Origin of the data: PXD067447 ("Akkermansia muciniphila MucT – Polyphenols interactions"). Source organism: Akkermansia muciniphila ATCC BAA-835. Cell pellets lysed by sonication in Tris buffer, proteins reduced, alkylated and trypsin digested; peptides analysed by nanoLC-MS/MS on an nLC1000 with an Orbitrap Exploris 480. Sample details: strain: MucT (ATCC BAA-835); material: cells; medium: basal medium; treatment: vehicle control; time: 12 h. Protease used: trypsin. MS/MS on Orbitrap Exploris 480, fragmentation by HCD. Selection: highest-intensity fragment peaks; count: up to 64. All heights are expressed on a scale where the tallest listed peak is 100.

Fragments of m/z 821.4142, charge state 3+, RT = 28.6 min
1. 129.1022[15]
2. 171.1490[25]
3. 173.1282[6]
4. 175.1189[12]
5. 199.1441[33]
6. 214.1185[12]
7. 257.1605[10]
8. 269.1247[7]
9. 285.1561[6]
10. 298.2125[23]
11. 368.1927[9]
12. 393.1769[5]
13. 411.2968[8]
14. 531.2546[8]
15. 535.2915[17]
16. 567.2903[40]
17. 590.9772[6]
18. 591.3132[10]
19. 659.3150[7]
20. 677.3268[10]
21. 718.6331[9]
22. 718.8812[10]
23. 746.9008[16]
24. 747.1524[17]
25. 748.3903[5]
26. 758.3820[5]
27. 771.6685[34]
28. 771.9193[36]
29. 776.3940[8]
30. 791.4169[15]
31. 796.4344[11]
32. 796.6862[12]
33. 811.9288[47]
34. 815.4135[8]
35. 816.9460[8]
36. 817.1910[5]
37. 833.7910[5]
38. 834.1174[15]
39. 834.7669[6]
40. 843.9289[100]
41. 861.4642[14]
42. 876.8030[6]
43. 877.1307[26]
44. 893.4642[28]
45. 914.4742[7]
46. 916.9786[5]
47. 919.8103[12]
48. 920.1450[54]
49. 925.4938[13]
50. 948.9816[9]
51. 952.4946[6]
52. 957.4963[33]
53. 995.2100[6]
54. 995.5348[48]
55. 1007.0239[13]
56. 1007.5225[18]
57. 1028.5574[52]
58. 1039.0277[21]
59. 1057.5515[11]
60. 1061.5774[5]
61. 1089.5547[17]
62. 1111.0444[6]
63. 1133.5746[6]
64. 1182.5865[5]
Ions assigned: 129.1022 [a2]; 175.1189 [y1]; 214.1185 [b3]; 257.1605 [a4]; 285.1561 [b4]; 368.1927 [b5-H2O]; 393.1769 [TYQ internal]; 531.2546 [b6-H2O]; 535.2915 [y10-CH4SO++]; 567.2903 [y10++]; 659.3150 [b7-H2O]; 677.3268 [b7]; 758.3820 [b8-H2O]; 776.3940 [b8]; 811.9288 [y15-CH4SO++]; 815.4135 [prec-H2O+++]; 843.9289 [y15++]; 861.4642 [y16-CH4SO++]; 893.4642 [y16++]; 925.4938 [y17-CH4SO++]; 948.9816 [y17-NH3++]; 957.4963 [y17++]; 1007.0239 [y18-CH4SO++]; 1007.5225 [y18-CH4SO++ isotope]; 1039.0277 [y18++]; 1057.5515 [y19-CH4SO++]; 1089.5547 [y19++]; 1133.5746 [y10]
Candidate: VGGATYQVPLEVDPARSESLAM(+15.99)R
Assignment confidence: 90%
Modifications: oxidation on M22 | Matched intensity: 47% | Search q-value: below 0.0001 | Organism: Akkermansia muciniphila | Neutral mass: 2461.221 Da | Order taken from the database: V1-G3, P9-D13, P14-M22